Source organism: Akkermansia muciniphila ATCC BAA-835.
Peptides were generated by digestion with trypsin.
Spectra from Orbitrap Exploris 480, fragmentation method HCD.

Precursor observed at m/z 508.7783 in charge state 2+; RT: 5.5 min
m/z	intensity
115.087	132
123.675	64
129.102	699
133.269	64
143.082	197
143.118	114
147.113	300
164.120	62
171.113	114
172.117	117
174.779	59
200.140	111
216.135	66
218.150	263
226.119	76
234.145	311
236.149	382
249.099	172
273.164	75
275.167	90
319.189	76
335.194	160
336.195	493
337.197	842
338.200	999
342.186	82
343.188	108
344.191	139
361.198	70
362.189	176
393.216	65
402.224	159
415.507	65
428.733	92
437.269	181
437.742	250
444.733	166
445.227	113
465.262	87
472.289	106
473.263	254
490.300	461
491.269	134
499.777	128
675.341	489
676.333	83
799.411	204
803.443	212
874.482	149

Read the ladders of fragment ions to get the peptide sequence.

Charge 2+ and m/z 508.7783 put the neutral mass of the precursor at 1015.542 Da.

y ladder as read from the C-terminus, with water plus a proton (19.018) as the base:
y1 147.113: +128.095 = K
y2 218.150: +71.037 = A
y 675.341: +457.191 = a stretch that the mass alone does not identify
y 803.443: +128.102 = K
y 874.482: +71.039 = A
Difference between MH+ and the last y ion: 142.07 = a gap consistent with A + A

Here is the b series, read from the N-terminus and starting from a proton (1.007):
b2 143.082: +142.075 = a gap consistent with A + A
b 799.411: +656.329 = a stretch that the mass alone does not identify
Gap between the last b ion and the whole peptide (MH+, less water): 199.13 = a gap that fits A + K (order open)

Together the steps give [142.075 Da]AK[457.191 Da]AK, with each open stretch written as its mass.

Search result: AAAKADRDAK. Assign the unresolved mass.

142.075 = AA (calculated 142.074)
457.191 = ADRD (calculated 457.192)
The whole peptide comes to 1015.541 Da, against 1015.542 measured.

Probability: 99%
Peaks accounted for:
147.113: y1
218.150: y2
675.341: y6
803.443: y7
402.224: y7(2+)
874.482: y8
437.742: y8(2+)
473.263: y9(2+)
143.082: b2
799.411: b8
129.102: y1-H2O
200.140: y2-H2O
393.216: y7-H2O(2+)
428.733: y8-H2O(2+)
115.087: a2
499.777: precursor-H2O(2+)